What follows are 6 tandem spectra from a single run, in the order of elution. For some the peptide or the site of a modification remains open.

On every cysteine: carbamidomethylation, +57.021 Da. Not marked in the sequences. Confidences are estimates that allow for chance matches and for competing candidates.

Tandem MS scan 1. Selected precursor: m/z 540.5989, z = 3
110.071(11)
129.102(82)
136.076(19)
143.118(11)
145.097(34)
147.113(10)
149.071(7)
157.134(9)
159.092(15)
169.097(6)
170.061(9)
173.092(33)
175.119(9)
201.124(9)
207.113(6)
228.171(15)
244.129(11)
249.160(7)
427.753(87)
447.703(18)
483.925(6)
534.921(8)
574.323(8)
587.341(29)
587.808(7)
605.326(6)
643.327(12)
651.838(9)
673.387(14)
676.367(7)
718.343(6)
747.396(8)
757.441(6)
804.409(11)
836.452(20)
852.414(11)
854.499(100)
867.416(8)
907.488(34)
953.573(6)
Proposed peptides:
* WMQGLQEAAGHHVR	90%
Precursor error: -2.3 ppm | Order taken from the database: W1-M2, G4-E7, G10-V13
Fragment matches:
immonium H	110.071
immonium W	159.092
y1	175.119
p-NH3^3	534.921
y11^2	587.808
y5	605.326
y12-NH3^2	643.327
y12^2	651.838
y6	676.367
y7	747.396
Likely also present: TAAYVNAIEK/2 at m/z 540.29, with y1 147.113, b2 173.092, b3 244.129, y5 574.323, y6 673.387, y7 836.452, y8 907.488

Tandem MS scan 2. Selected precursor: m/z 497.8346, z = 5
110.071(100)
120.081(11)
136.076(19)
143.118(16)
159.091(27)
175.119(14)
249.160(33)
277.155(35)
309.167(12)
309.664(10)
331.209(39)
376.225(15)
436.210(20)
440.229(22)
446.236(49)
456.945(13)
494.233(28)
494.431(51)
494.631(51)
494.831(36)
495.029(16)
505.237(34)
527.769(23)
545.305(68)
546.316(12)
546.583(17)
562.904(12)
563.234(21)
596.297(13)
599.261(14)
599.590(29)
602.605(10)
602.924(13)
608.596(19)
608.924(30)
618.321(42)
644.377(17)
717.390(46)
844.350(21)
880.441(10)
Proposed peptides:
* QFHLHWGSADDHGSEHVVDGVR	90%
Precursor error: +1.9 ppm | Order taken from the database: Q1-D10, G13-H16, G20-V21
Fragment matches:
immonium H	110.071
immonium F	120.081
immonium W	159.091
y1	175.119
y3	331.209
y12^3	436.210
y4	446.236
p-H2O^5	494.233
p-NH3^5	494.431
p-NH3^5+i	494.631
p-NH3^5+2i	494.831
p-NH3^5+3i	495.029
y10^2	527.769
y5	545.305
y11^2	596.297
y6	644.377
b15-NH3^2	844.350
Likely also present: LYVIGTGDR/2 at m/z 497.27, with b2 277.155, b3 376.225, y5 505.237, y6 618.321, y7 717.390

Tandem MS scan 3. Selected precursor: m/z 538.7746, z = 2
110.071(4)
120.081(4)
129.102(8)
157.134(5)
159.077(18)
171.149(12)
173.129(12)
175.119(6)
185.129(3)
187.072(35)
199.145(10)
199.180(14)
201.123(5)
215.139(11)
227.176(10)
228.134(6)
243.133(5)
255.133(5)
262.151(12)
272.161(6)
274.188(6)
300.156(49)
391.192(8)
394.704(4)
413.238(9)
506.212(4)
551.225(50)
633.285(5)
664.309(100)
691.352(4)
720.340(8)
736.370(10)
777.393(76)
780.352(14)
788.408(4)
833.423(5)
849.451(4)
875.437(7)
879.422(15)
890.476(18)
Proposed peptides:
* DALLLCESR	99%
Precursor error: +1.3 ppm | Order taken from the database: D1-A2
Fragment matches:
int. AL-CO	157.134
a2	159.077
y1	175.119
int. AL	185.129
b2	187.072
int. LL-CO	199.180
int. LL	227.176
y2	262.151
a3	272.161
b3	300.156
y3	391.192
b4	413.238
y4	551.225
y5	664.309
y6	777.393
y7	890.476

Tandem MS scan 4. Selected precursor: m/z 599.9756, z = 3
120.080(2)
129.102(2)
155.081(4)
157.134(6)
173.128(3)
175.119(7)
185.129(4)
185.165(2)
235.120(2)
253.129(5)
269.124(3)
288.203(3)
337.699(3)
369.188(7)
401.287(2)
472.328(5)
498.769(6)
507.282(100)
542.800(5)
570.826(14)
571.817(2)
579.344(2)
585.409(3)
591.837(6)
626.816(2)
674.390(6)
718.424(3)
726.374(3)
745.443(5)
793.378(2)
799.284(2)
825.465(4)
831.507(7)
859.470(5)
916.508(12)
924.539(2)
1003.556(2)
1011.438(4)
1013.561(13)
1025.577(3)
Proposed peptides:
* VLDTHADSGDLPVSLMK	60%
Fragment matches:
y1-H2O	129.102
a2	185.165
y6^2	337.699
y6	674.390
y15^2	793.378
b10	1011.438
Likely also present: LAPGNCLAILR/2 at m/z 599.34, with y1 175.119, b2 185.129, y2 288.203, y3 401.287, y5 585.409, y6 745.443, y8 916.508, y9 1013.561

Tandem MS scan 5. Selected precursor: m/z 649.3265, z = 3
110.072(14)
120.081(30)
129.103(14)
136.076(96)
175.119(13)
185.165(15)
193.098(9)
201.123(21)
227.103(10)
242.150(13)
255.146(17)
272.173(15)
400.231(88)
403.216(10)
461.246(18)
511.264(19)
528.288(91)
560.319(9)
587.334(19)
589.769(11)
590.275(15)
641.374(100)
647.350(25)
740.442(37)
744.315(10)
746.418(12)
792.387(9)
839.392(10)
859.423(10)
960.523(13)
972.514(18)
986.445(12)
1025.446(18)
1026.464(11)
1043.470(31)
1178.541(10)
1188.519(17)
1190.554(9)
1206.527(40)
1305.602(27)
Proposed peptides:
* EVAFHCLEGYVLQGAPR	99%
Precursor error: +3.1 ppm | Order taken from the database: E1-V2, A3-C6, L7-E8, G14-A15
Fragment matches:
immonium H	110.072
immonium F	120.081
immonium Y	136.076
y1	175.119
a2	201.123
int. LQ	242.150
y2-NH3	255.146
y2	272.173
y4	400.231
y5-NH3	511.264
y5	528.288
y6	641.374
y7	740.442
b6	744.315
b7-H2O	839.392
y15^2	859.423
y9	960.523
b8	986.445
b9-H2O	1025.446
b9	1043.470
b10-H2O	1188.519
b10	1206.527
b11	1305.602

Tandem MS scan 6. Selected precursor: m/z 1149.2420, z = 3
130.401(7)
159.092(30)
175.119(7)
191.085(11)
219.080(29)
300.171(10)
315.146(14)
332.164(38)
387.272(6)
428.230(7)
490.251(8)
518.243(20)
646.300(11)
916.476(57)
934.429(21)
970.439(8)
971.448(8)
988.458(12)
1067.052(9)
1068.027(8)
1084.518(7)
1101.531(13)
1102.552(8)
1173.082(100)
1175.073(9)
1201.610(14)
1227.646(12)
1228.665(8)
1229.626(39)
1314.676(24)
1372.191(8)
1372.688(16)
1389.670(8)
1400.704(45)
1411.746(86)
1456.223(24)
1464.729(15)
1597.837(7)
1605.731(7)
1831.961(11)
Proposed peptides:
* SMLWQGDGLLPDTAEPHSVPSPTLPSTEDVIR	99%
Precursor error: +4.9 ppm | Order taken from the database: S1-M2, D7-L9, P11-D12, T13-E15, P16-H17, S18-V19, P22-L24, P25-D29, V30-I31
Fragment matches:
immonium W	159.092
y1	175.119
a2	191.085
b2	219.080
int. LW	300.171
int. WQ	315.146
b3	332.164
y3	387.272
int. LWQ	428.230
a4	490.251
b4	518.243
b5	646.300
y8	916.476
b9-H2O	970.439
b9-H2O+i	971.448
b9	988.458
y20^2	1067.052
b10-NH3	1084.518
b10	1101.531
y22^2	1173.082
y11	1227.646
y23^2	1229.626
y12	1314.676
y26^2	1372.191
y26^2+i	1372.688
y27^2	1400.704
y13	1411.746
y28-NH3^2	1456.223
y28^2	1464.729
y15	1597.837
y17	1831.961

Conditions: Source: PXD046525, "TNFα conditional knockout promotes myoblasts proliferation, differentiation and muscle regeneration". The sample was obtained from Mus musculus. The study asks how loss of TNFα in muscle affects myoblast differentiation and which proteins in the TNFα pathway change. Primary myoblasts from floxed control and TNFα conditional knockout mice were differentiated for 2 days, and their nuclear and cytoplasmic proteins were profiled separately. Recorded for this sample: material: primary myoblasts; genotype: floxed control (Tnf flox); time: 2 days differentiation; extract: cytoplasmic protein fraction. Proteolytic enzyme: trypsin. These are HCD spectra acquired on Orbitrap Exploris 480.